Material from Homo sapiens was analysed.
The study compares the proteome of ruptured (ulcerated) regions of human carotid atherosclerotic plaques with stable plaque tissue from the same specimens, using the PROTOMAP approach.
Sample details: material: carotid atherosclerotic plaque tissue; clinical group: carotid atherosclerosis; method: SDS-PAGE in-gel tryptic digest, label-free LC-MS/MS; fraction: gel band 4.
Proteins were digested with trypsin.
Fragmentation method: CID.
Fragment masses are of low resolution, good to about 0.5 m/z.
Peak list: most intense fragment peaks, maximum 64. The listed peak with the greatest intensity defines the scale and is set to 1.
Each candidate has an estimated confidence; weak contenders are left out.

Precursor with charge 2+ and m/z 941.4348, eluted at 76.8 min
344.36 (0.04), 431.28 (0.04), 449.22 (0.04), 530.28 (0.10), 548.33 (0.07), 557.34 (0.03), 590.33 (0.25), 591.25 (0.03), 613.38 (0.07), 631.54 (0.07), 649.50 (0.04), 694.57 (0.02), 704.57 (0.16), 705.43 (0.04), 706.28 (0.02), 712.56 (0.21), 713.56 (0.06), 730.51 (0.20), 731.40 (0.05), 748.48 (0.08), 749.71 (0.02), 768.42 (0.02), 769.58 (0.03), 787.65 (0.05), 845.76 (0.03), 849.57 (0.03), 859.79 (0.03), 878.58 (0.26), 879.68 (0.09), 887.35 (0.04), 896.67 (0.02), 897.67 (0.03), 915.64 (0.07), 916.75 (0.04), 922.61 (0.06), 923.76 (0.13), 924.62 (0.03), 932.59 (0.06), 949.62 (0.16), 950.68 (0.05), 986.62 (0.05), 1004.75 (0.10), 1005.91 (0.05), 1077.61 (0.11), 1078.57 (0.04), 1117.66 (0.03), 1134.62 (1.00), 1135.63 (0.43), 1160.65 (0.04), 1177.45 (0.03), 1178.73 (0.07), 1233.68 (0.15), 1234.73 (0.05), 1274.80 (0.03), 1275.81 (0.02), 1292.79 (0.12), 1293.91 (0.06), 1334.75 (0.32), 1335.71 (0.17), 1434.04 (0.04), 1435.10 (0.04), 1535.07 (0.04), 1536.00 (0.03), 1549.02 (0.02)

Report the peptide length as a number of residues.
Residue count: 17.

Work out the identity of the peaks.
590.33	y5
704.57	y6 +N
878.58	y7 +C(+71.04)
949.62	y8 +A
1077.61	y9 +Q
1134.62	y10 +G
1233.68	y11 +V
1334.75	y12 +T
849.57	y15^2+ +YTV
449.22	b4
548.33	b5 +V
649.50	b6 +T
748.48	b7 +V
1004.75	b10 +GQA
1178.73	b11 +C(+71.04)
1292.79	b12 +N
1117.66	y10-NH3
431.28	b4-H2O
530.28	b5-H2O
631.54	b6-H2O
730.51	b7-H2O
787.65	b8-H2O
915.64	b9-H2O
986.62	b10-H2O
1160.65	b11-H2O
1274.80	b12-H2O
591.25	y5 isotope
705.43	y6 isotope
731.40	b7-H2O isotope
879.68	y7 isotope
916.75	b9-H2O isotope
950.68	y8 isotope
1005.91	b10 isotope
1078.57	y9 isotope
1135.63	y10 isotope
1234.73	y11 isotope
1293.91	b12 isotope
1335.71	y12 isotope

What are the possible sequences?
SPYTVTVGQAC(+71.04)NPSAC(+57.02)R
Confidence in the match: 0.90